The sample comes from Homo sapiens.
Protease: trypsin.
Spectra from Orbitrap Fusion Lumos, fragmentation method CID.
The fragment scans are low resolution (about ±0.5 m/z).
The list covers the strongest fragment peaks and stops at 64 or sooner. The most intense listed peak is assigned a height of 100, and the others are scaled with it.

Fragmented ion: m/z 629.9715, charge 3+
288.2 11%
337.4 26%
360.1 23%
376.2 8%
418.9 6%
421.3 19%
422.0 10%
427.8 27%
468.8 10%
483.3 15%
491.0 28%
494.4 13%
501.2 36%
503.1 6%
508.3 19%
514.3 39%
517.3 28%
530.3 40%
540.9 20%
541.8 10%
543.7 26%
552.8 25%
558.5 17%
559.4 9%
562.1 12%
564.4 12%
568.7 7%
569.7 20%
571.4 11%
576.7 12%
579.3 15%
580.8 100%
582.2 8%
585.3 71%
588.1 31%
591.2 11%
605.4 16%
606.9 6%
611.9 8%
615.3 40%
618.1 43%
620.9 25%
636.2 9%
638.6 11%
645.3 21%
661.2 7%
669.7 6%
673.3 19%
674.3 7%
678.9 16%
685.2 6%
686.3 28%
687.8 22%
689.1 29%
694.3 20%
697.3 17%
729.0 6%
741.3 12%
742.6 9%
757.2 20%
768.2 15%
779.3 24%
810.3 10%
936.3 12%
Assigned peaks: 288.2 -> y2 | 514.3 -> y4 | 615.3 -> y5 | 686.3 -> y6 | 757.2 -> y7 | 427.8 -> y8++ | 694.3 -> y13++ | 501.2 -> b3 | 810.3 -> b6 | 418.9 -> y8-H2O++ | 685.2 -> y13-H2O++ | 468.8 -> b8-H3PO4++ | 517.3 -> b9-H3PO4++ | 552.8 -> b10-H3PO4++ | 588.1 -> b11-H3PO4++ or y11-H2O++ | 687.8 -> b12++ or b13-H3PO4++
Peptide: [TMT6plex]-SPSPPDGS[Phospho]PAATPEIR
Certainty: fairly high
Also possible: none close
Modifications: a TMT 6/10/11-plex tag on the N-terminus and phosphorylation on S8; Theoretical neutral mass: 1886.8978 Da; Backbone bonds with an ion: 8 of 15; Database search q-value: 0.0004; Source protein: Myc box-dependent-interacting protein 1 (BIN1, O00499); Location: 296-311; Neutral mass: 1886.893 Da; Order taken from the database: S1-S3, P4-D6, G7-S8, P13-E14, I15-R16